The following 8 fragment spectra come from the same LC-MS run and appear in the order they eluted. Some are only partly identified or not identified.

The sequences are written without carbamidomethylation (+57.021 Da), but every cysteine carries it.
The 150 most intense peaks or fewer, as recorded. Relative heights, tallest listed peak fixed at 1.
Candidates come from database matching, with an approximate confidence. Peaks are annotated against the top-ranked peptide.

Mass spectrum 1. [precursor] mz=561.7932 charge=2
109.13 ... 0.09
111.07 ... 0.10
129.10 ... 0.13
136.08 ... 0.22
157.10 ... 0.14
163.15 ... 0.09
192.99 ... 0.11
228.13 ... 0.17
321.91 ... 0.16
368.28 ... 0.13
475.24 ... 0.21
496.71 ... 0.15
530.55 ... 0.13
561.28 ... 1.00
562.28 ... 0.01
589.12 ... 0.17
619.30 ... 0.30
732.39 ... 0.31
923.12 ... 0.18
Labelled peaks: y7+ (619.30), y8+ (732.39), b2+ (157.10), b3+ (228.13), y10-NH3++ (475.24), a2+ (129.10), imm Y (136.08)
Candidates:
#1 VGAYIGSADAAK [probable, 90%]
Modified residues: none
Calculated mass: 1121.5717 Da
Mass error: +0.1 ppm
Matched intensity: 39%
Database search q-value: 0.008
Residues whose order the peaks leave open: V1-G2, G6-K12

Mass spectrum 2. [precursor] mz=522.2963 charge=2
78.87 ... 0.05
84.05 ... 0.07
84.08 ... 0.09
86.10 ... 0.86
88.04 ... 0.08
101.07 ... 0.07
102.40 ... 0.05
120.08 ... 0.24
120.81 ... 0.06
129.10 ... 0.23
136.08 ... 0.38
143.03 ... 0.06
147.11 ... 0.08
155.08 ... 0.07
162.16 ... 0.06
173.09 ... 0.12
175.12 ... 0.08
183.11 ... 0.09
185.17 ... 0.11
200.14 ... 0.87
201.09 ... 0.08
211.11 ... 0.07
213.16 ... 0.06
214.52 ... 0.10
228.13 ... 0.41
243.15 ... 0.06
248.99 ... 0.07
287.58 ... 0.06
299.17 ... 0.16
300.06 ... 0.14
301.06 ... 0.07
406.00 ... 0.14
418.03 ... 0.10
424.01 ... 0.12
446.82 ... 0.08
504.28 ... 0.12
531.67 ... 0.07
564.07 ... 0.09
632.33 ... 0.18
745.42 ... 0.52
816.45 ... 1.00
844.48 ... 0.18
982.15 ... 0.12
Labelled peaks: y1+ (175.12), y4+ (504.28), y5+ (632.33), y6+ (745.42), y7+ (816.45), b2+ (228.13), b3+ (299.17), b2-NH3+ (211.11), a2+ (200.14), imm E-H2O (84.05), imm L/I (86.10), imm Q (101.07)
Candidates:
#1 NLAIQEVTR [probable, 90%]
Modified residues: none
Calculated mass: 1042.5771 Da
Mass error: +0.9 ppm
Matched intensity: 57%
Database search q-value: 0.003
Residues whose order the peaks leave open: N1-L2, E6-T8

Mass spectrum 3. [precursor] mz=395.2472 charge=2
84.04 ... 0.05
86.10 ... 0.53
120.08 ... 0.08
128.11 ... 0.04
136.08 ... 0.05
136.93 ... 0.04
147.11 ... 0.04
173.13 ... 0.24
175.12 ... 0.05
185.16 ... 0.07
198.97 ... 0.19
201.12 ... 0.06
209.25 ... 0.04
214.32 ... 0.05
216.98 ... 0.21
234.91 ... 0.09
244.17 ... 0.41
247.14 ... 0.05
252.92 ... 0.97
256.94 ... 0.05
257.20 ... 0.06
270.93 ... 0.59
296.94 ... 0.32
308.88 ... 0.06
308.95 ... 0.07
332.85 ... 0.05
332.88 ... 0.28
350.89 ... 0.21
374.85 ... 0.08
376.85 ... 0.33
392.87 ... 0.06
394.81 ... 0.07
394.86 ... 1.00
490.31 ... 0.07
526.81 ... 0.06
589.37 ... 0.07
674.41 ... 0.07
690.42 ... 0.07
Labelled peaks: y1+ (147.11), y2+ (244.17), y4+ (490.31), y5+ (589.37), y6+ (690.42), b2+ (201.12), a2+ (173.13), imm F (120.08)
Candidates:
#1 VTVFVPK [favoured, 75%]

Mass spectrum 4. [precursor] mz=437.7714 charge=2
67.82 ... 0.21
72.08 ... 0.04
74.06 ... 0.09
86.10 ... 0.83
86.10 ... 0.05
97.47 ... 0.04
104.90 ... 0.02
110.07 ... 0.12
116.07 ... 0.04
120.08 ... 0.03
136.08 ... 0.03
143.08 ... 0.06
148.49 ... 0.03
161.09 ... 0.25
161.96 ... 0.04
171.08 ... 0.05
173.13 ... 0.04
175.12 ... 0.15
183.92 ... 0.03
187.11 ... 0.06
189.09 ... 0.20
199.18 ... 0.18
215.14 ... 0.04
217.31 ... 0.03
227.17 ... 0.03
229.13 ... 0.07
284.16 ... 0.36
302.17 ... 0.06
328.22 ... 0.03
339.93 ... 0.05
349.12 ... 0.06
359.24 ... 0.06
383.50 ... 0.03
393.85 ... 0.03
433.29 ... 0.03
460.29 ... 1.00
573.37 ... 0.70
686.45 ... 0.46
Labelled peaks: y1+ (175.12), y3+ (359.24), y4+ (460.29), y5+ (573.37), y6+ (686.45), b2+ (189.09), b3+ (302.17), y2-NH3+ (229.13), b2-H2O+ (171.08), b3-H2O+ (284.16), a1+ (74.06), a2+ (161.09), int. LI-CO (199.18), int. IT (215.14), int. LI (227.17), int. LIT (328.22), imm L/I (86.10)
Candidates:
#1 TSLITIAR [secure, 99%]
Modified residues: none
Calculated mass: 873.5284 Da
Mass error: -0.1 ppm
Matched intensity: 81%
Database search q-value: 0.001
Residues whose order the peaks leave open: T1-S2, I6-A7

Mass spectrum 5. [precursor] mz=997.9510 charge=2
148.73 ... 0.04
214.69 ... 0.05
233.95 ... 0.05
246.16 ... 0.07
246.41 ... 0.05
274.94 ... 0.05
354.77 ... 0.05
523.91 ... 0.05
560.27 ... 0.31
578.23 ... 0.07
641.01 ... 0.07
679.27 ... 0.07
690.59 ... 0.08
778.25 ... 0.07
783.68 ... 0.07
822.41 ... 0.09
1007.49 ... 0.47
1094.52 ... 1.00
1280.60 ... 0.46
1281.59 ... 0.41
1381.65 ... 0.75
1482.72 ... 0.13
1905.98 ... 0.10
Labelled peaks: none made
Candidates: unknown

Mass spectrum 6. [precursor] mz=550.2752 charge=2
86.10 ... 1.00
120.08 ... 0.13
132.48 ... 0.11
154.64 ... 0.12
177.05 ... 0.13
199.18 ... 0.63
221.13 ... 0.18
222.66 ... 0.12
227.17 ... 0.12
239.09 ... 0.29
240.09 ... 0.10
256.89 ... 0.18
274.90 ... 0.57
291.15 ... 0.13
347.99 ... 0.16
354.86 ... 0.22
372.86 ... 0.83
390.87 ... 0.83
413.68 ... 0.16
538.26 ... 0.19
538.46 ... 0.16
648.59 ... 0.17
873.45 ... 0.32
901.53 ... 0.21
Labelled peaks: none made
Candidates: unassigned

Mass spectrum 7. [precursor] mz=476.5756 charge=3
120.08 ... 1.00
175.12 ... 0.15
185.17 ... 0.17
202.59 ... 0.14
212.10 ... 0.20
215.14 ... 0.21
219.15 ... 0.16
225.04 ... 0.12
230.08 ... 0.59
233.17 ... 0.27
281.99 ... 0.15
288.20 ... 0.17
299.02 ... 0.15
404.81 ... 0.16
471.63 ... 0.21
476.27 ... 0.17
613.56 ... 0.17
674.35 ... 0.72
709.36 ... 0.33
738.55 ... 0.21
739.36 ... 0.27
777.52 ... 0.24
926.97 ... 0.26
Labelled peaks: y1+ (175.12), y2+ (288.20), y5+ (674.35), b2+ (230.08)
Candidates:
#1 DNIPNVTEEQIR [probable, 90%]
Modified residues: none
Calculated mass: 1426.7052 Da
Mass error: -0.2 ppm
Matched intensity: 26%
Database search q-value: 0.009
Residues whose order the peaks leave open: D1-N2, I3-T7, E8-Q10

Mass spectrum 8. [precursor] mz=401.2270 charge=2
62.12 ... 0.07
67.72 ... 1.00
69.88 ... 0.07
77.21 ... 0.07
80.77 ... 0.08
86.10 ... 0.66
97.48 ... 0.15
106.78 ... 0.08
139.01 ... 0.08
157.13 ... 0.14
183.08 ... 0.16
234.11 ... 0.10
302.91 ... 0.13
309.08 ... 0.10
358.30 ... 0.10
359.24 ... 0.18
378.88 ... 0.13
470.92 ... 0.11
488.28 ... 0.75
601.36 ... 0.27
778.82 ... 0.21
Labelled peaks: y3+ (359.24), y4+ (488.28), y5+ (601.36), b2-H2O+ (183.08), imm L/I (86.10)
Candidates:
#1 (ac)-SALEIAR [favoured, 75%]

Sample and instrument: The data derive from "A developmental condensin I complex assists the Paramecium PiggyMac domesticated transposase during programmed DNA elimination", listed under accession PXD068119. Sample from Paramecium tetraurelia. The peptides come from proteins digested with trypsin. The peptides were measured on timsTOF Pro 2.